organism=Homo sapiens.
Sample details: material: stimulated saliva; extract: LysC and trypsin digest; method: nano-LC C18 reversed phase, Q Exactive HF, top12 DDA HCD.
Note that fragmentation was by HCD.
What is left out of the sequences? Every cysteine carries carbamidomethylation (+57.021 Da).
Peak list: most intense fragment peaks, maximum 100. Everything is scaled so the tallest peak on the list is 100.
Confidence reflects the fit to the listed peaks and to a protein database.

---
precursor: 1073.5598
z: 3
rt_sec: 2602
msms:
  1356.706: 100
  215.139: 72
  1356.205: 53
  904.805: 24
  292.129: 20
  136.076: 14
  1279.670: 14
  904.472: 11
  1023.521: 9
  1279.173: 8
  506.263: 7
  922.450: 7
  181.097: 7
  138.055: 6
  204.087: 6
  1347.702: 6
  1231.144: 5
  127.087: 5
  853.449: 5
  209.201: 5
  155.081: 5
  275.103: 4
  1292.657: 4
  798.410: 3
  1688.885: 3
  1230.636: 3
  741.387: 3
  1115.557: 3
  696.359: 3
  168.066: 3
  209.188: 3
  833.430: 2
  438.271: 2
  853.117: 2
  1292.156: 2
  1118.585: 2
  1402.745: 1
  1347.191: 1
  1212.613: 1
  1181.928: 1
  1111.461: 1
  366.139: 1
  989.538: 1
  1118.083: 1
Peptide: PGKPQGPPPQGGNKPQGPPPPGKPQGPPAQGGSK
Confidence in the match: probable, 90%
Competing matches: none close
Formula: C142H224N44O42 | Calculated monoisotopic mass: 3217.6745 Da | Mass error: -5.2 ppm | Matched intensity: 50% | Cleavages seen: 10 of 33 | Source protein: Basic salivary proline-rich protein 1 (PRB1, P04280)
Matched peaks: 741.387 is y8; 798.410 is y9; 1023.521 is y11; 1402.745 is y15; 1118.083 is y24^2; 1230.636 is y26^2; 1279.173 is y27^2; 1356.205 is y29^2; 155.081 is b2; 1212.613 is b13; 1347.191 is y29-H2O^2; 1347.702 is y29-NH3^2; 1231.144 is b26-NH3^2; 1279.670 is b27-NH3^2; 127.087 is a2; 1118.585 is y24^2 isotope; 1356.706 is y29^2 isotope